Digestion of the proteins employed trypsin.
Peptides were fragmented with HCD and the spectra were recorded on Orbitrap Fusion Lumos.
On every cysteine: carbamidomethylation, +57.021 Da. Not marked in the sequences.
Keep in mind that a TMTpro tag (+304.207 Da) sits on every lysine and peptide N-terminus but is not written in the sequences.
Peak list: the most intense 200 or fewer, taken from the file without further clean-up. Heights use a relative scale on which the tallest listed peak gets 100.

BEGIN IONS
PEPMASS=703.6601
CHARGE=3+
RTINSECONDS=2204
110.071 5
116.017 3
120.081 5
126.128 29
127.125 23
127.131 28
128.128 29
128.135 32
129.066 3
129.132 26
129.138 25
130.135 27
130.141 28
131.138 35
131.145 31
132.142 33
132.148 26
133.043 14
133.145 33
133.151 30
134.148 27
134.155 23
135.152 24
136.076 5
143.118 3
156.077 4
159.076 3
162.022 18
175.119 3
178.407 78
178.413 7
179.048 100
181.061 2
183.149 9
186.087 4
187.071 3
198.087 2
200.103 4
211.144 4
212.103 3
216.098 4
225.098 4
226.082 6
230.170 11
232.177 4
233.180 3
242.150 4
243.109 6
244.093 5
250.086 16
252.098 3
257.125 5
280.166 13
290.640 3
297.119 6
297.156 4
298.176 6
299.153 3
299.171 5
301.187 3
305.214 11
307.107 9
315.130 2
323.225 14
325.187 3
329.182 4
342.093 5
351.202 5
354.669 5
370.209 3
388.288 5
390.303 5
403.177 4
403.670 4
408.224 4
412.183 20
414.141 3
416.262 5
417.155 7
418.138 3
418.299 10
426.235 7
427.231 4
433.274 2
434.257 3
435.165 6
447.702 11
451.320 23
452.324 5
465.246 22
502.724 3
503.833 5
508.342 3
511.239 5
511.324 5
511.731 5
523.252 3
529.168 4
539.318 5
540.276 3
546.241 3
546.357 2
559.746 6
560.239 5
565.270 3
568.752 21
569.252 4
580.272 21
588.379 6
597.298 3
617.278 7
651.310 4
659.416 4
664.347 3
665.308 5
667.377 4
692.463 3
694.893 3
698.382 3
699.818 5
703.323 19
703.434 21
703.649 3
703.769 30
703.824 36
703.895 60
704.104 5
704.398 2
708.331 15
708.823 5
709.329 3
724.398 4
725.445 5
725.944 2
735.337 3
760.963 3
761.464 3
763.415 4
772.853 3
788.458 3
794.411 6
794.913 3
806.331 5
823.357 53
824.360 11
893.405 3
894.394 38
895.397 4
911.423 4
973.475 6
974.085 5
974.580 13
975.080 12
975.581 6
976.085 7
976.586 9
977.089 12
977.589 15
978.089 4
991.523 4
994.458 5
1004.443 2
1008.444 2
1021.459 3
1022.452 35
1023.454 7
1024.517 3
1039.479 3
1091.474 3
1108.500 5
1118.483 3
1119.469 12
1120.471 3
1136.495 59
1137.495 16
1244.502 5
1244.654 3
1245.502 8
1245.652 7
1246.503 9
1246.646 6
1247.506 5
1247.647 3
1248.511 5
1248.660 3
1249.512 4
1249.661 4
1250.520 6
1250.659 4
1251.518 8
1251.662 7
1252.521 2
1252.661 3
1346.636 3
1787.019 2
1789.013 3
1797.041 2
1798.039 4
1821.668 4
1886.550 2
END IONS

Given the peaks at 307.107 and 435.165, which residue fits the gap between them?
The residue matching the gap of 128.058 is glutamine (Q), residue mass 128.059.

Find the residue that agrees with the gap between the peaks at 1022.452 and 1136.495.
Here the gap is 114.043, a match for asparagine (N) with its residue mass of 114.043.

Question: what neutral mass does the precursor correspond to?
2107.958 Da, the result of (m/z minus 1.00728) times 3.

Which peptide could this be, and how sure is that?
CDQDAQNPLSAGLQGAC - 99%

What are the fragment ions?
- y1, 179.048
- y2, 250.086
- y3, 307.107
- y4, 435.165
- y10, 973.475
- b1, 465.246
- b2, 580.272
- b3, 708.331
- b4, 823.357
- b5, 894.394
- b6, 1022.452
- b7, 1136.495
- b9, 1346.636
- y4-H2O, 417.155
- y4-NH3, 418.138
- b4-NH3, 806.331
- b6-H2O, 1004.443
- b7-H2O, 1118.483
- b7-NH3, 1119.469
- a6, 994.458
- a7, 1108.500
- internal SAG-H2O, 198.087
- internal SAG, 216.098
- internal AGL, 242.150
- internal QGA, 257.125
- internal PLS-H2O, 280.166
- internal PLS, 298.176
- internal GLQ, 299.171
- internal QDA, 315.130
- internal NPL, 325.187
- internal LSAG, 329.182
- internal AGLQ, 370.209
- internal PLSAG, 426.235
- internal PLSAGL, 539.318
- imm C(cam), 133.043
- tag ion, 305.214
- tag reporter, 126.128
- tag reporter, 127.125
- tag reporter, 127.131
- tag reporter, 128.128
- tag reporter, 128.135
- tag reporter, 129.132
- tag reporter, 129.138
- tag reporter, 130.135
- tag reporter, 130.141
- tag reporter, 131.138
- tag reporter, 131.145
- tag reporter, 132.142
- tag reporter, 132.148
- tag reporter, 133.145
- tag reporter, 133.151
- tag reporter, 134.148
- tag reporter, 134.155
- tag reporter, 135.152
- b3 13C, 709.329
- b4 13C, 824.360
- b5 13C, 895.397
- b6 13C, 1023.454
- b7-NH3 13C, 1120.471
- b7 13C, 1137.495

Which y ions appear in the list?
y1, y2, y3, y4 and y10.

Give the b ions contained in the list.
b1, b2, b3, b4, b5, b6, b7 and b9.